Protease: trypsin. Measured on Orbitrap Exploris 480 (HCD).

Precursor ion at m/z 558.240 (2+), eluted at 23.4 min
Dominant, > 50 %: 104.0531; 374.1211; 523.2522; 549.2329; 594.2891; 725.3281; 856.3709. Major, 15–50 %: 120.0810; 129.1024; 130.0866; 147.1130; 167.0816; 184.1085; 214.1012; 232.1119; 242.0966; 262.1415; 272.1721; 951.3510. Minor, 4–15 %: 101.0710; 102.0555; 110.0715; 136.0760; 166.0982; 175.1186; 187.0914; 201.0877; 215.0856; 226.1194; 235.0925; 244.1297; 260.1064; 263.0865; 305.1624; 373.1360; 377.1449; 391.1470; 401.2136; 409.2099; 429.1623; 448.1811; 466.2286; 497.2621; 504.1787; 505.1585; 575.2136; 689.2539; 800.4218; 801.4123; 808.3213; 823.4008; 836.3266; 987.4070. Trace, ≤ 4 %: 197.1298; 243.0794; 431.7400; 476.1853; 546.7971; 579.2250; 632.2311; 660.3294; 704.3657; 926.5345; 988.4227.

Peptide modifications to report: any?
No, nothing to report.

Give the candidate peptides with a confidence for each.
QMMMAGGFDK
Est. probability: 0.99

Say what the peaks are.
ion	m/z
a1	101.0710
imm(M)	104.0531
imm(F)	120.0810
y1-H2O	129.1024
y1-NH3	130.0866
y1	147.1130
a2	232.1119
MM-CO internal	235.0925
b2-H2O	242.0966
b2-NH3	243.0794
y2-H2O	244.1297
b2	260.1064
y2	262.1415
MM internal	263.0865
b3-H2O	373.1360
b3-NH3	374.1211
GGFD internal	377.1449
b3	391.1470
y3	409.2099
y4	466.2286
b4-H2O	504.1787
b4-NH3	505.1585
y5	523.2522
parent-H2O++	549.2329
b5-H2O	575.2136
y6	594.2891
b6-H2O	632.2311
b7-H2O	689.2539
y7	725.3281
b8-H2O	836.3266
y8	856.3709
b9-H2O	951.3510
y9	987.4070

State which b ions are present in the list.
b2 and b3.